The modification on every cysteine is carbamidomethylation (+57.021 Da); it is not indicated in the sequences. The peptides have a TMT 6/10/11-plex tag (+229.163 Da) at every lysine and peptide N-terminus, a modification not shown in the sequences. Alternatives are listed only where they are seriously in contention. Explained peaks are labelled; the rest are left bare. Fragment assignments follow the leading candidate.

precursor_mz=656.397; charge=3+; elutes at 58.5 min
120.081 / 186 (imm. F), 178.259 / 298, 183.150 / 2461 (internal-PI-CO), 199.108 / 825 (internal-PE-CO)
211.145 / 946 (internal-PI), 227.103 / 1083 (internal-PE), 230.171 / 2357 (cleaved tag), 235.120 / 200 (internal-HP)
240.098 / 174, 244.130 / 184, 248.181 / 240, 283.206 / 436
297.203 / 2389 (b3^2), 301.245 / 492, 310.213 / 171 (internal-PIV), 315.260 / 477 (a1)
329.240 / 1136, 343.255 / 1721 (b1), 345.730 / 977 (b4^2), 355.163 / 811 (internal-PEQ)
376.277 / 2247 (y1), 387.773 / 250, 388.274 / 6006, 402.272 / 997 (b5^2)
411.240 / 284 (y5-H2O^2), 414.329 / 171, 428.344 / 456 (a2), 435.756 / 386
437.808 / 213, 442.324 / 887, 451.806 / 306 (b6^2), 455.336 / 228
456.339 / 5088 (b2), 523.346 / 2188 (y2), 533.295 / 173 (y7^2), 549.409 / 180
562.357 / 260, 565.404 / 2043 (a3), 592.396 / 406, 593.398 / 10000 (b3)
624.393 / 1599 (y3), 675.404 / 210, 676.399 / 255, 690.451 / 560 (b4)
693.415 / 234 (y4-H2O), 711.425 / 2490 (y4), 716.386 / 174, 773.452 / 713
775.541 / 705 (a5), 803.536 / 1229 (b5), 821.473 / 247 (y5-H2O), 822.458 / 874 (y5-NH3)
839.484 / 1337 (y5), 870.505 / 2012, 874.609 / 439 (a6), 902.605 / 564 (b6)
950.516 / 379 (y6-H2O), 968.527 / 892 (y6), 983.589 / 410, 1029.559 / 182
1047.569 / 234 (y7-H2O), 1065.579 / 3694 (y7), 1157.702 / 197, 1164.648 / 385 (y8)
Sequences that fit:
* LLHPIVPEQSTFK - near certain, 99%
Calculated monoisotopic mass: 1966.1657 Da
Bonds covered: 12 of 12
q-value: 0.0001
Order not fixed by the main ion series: none
Another precursor seems to contribute: VLPPNWK (2+, m/z 656.41): b2 442.32, y2 562.36, y3 676.40, y4 773.45, y5 870.51, y6 983.59

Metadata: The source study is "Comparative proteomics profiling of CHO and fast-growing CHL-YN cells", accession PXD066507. The sample was taken from Cricetulus griseus. The sample: tmt channels: CHO-K1-IgG cells, CHL-YN-IgG cells, lung tissue (triplicates); fraction: 24. Proteins were proteolysed with trypsin. Acquisition details: instrument Orbitrap Fusion Lumos, fragmentation HCD.